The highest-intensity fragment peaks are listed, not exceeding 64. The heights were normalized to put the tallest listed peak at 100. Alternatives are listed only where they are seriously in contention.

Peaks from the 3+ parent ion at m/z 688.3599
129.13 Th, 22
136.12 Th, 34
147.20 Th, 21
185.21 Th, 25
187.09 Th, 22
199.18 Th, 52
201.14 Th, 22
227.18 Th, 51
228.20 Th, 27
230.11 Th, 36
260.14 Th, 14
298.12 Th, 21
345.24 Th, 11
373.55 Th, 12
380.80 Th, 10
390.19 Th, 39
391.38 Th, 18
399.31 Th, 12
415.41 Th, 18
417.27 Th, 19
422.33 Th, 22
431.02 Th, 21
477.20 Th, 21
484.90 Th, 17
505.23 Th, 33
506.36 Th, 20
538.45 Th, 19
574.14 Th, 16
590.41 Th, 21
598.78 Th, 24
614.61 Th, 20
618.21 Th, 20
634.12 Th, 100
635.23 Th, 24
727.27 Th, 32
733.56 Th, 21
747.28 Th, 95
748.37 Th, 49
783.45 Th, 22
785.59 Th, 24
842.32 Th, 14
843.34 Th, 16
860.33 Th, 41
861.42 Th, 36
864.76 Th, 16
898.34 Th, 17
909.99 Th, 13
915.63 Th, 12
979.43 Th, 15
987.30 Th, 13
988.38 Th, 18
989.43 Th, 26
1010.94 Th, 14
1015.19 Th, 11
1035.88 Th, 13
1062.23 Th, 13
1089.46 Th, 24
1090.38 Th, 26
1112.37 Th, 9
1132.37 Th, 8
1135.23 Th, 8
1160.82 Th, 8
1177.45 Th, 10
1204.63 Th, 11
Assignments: 390.19 y(3)+ +SQR; 505.23 y(4)+ +D; 634.12 y(5)+ +E; 747.28 y(6)+ +L; 860.33 y(7)+ +I; 988.38 y(8)+ +Q; 1089.46 y(9)+ +T; 227.18 b(2)+ +II; 298.12 b(3)+ +A; 574.14 b(5)+ +EF; 538.45 b(10)++; 199.18 a(2)+; 843.34 b(8)-H2O+ or y(7)-NH3+; 635.23 y(5)+ iso1; 748.37 y(6)+ iso1
Best hit: IIAEFEGTITQILEDSQR
ID confidence: 0.99
Mods: none; Theoretical neutral mass: 2062.0582 Da; Error: -0.2 ppm; Share of listed intensity explained: 40%; Cleavages seen: 10 of 17; Neutral mass: 2062.058 Da; Order not fixed by the main ion series: E4-F5, E6-I9, S16-R18

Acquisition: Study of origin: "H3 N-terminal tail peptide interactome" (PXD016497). organism=Xenopus laevis. Sample details: material: egg extract; extract: biotinylated H3.3 N-terminal tail peptide pull-down, streptavidin beads. Proteins were digested with trypsin. Fragmentation was carried out by HCD, with Orbitrap Fusion as the instrument. The fragment scans are low resolution (about ±0.5 m/z).